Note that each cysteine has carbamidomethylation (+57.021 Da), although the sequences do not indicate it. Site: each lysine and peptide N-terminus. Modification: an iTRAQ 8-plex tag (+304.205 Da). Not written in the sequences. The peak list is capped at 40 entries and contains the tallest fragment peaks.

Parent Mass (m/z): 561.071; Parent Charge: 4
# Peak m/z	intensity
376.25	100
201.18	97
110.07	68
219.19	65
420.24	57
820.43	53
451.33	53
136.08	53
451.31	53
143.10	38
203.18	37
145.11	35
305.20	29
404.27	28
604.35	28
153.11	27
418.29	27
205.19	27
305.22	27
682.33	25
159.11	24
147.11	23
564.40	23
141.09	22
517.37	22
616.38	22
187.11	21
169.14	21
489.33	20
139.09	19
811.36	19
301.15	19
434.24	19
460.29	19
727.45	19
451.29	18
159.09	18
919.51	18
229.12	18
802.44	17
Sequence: ALN(deam)SEVVSVNPVYLK [98%]
Modified residues: deamidation on N3
Elemental formula: C88[13C]14H169N23[15N]2O30
Calculated monoisotopic mass: 2240.2878 Da
Bond coverage: 8 of 14
Observed mass: 2240.255 Da
Ions assigned: [(451.33, "y1"), (564.40, "y2"), (727.45, "y3"), (376.25, "b1"), (489.33, "b2"), (604.35, "b3"), (820.43, "b5"), (919.51, "b6"), (802.44, "b5-H2O"), (136.08, "imm. Y")]

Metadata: The sample comes from Arachis hypogaea. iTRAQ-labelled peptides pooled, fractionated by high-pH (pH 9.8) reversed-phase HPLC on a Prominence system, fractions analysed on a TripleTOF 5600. Experimental condition: run type: fraction series; material: shell; extract: high-pH reversed-phase peptide fraction; itraq channels: mixed treatment conditions. The sample was digested using trypsin. These spectra were measured on TripleTOF 5600.